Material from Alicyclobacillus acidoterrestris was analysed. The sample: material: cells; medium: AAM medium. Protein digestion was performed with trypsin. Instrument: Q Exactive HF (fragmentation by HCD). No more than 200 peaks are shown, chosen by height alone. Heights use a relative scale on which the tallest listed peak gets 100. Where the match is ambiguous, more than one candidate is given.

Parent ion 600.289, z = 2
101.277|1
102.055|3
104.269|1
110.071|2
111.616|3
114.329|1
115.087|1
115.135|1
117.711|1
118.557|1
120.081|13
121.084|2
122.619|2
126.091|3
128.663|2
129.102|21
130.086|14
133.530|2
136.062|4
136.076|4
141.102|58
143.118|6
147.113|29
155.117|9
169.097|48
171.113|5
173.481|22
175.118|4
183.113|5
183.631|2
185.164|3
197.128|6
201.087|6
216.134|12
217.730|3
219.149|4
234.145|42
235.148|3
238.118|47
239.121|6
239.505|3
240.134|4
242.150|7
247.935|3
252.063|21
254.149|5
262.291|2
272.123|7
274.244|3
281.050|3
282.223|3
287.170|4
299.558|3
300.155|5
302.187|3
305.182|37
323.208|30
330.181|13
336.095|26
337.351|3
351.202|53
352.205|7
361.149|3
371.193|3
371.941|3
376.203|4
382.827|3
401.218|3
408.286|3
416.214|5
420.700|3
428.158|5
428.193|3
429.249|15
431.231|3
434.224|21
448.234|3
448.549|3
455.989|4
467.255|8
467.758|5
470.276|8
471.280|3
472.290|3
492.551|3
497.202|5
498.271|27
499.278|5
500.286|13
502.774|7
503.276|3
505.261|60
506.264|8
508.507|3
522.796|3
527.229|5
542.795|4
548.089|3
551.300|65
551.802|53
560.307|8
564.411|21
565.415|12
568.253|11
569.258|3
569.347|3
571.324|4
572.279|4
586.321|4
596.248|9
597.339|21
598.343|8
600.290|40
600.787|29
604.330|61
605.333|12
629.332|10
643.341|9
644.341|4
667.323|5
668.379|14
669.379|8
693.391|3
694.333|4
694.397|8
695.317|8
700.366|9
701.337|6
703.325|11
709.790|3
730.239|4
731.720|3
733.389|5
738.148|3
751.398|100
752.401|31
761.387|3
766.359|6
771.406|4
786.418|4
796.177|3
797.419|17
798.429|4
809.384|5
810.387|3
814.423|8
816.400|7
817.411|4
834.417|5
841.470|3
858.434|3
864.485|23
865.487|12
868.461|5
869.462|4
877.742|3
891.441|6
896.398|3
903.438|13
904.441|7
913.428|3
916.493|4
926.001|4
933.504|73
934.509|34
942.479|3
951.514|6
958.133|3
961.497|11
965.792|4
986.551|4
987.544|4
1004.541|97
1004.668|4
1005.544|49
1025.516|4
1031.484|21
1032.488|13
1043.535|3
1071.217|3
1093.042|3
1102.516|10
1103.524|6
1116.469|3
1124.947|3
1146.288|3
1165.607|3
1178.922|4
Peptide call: PAS[Phospho]LFVAEASK (confident, 99%)
Modified residues: phosphorylation on S3
Calculated monoisotopic mass: 1198.5635 Da
From protein: Phosphocarrier protein HPr (K1I37_20260, T0DTB2)
Location: 17-27
Order not shown by the fragments: none
What each peak is:
102.055 → imm(E)
120.081 → imm(F)
121.084 → imm(F) M+1
129.102 → y1-18
130.086 → y1-17
141.102 → a2
143.118 → int(VA-28)
147.113 → y1
169.097 → b2
171.113 → int(VA)
201.087 → int(AE)
216.134 → y2-18
234.145 → y2
235.148 → y2 M+1
238.118 → b3-98
239.121 → b3-98 M+1
272.123 → int(AEA)
287.170 → y3-18
300.155 → int(VAE)
305.182 → y3
336.095 → b3
351.202 → b4-98
352.205 → b4-98 M+1
371.193 → int(VAEA)
376.203 → y7^2
416.214 → y4-18
428.158 → int(S[Phospho]LF)
434.224 → y4
467.255 → y9-98^2
467.758 → y9-98^2 M+1
498.271 → b5-98
499.278 → b5-98 M+1
502.774 → y10-98^2
503.276 → y10-98^2 M+1
505.261 → y5
506.264 → y5 M+1
527.229 → int(S[Phospho]LFV)
551.300 → parent-98^2
551.802 → parent-98^2 M+1
568.253 → a5
569.258 → a5 M+1
586.321 → y6-18
596.248 → b5
597.339 → b6-98
598.343 → b6-98 M+1
600.290 → parent^2
600.787 → parent^2 M+1
604.330 → y6
605.333 → y6 M+1
667.323 → a6
668.379 → b7-98
669.379 → b7-98 M+1
695.317 → b6
733.389 → y7-18
751.398 → y7
752.401 → y7 M+1
766.359 → b7
797.419 → b8-98
798.429 → b8-98 M+1
864.485 → y8
865.487 → y8 M+1
868.461 → b9-98
869.462 → b9-98 M+1
933.504 → y9-98
934.509 → y9-98 M+1
1004.541 → y10-98
1005.544 → y10-98 M+1
1031.484 → y9
1032.488 → y9 M+1
1102.516 → y10
1103.524 → y10 M+1